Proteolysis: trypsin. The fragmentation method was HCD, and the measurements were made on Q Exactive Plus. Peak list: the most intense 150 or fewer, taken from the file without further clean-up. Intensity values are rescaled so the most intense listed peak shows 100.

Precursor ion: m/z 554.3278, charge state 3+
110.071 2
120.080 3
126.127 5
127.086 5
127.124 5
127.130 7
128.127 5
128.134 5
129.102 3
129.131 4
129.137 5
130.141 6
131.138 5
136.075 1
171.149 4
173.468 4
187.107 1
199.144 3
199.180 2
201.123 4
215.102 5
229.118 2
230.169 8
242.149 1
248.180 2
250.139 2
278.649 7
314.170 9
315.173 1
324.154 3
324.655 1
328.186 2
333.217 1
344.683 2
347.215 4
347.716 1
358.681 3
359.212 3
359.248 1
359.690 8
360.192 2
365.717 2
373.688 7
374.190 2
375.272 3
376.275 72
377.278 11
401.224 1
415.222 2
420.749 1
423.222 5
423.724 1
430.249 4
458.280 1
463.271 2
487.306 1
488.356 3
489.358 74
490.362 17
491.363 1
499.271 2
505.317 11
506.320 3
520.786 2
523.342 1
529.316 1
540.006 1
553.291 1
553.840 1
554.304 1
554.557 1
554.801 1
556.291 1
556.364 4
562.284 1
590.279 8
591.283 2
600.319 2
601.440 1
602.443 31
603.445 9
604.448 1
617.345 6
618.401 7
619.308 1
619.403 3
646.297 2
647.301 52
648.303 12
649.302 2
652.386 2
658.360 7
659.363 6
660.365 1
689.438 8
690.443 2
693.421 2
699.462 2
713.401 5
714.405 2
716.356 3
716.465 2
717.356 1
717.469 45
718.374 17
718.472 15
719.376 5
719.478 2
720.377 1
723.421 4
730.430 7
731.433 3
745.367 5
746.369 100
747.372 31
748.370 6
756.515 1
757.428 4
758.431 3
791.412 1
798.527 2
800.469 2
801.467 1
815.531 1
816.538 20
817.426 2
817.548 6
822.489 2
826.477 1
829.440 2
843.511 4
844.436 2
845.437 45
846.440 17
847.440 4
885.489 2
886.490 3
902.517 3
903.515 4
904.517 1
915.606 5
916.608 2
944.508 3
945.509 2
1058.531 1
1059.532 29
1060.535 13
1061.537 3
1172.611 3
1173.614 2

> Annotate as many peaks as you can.
y1 (376.28), y2 (489.36), y3 (602.44), y4 (717.47), y5 (816.54), y6 (915.61), b1 (359.21), b2 (430.25), b3 (590.28), b4 (647.30), b5 (746.37), b6 (845.44), b7 (944.51), b8 (1059.53), b9 (1172.61), y1-17 (359.25), y4-18 (699.46), y5-18 (798.53), a3 (562.28), a4 (619.31), a5 (718.37), int VV-28 (171.15), int VD-28 (187.11), int VV (199.14), int DL-28 (201.12), int VD (215.10), int DL (229.12), int VVD (314.17), int VDL (328.19), cleaved tag (230.17), reporter (126.13), reporter (127.12), reporter (127.13), reporter (128.13), reporter (128.13), reporter (129.13), reporter (129.14), reporter (130.14), reporter (131.14), int VVD isotope (315.17), y1 isotope (377.28), y2 isotope (490.36), y2 2nd isotope (491.36), b3 isotope (591.28), y3 isotope (603.45), y3 2nd isotope (604.45), b4 isotope (648.30), b4 2nd isotope (649.30), y4 isotope (718.47), a5 isotope (719.38), y4 2nd isotope (719.48), a5 2nd isotope (720.38), b5 isotope (747.37), b5 2nd isotope (748.37), y5 isotope (817.55), b6 isotope (846.44), b6 2nd isotope (847.44), y6 isotope (916.61), b7 isotope (945.51), b8 isotope (1060.54), b8 2nd isotope (1061.54), b9 isotope (1173.61)

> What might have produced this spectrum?
1. [+229.1629]-EAC[+57.0215]GVVVDLIK[+229.1629] - 0.99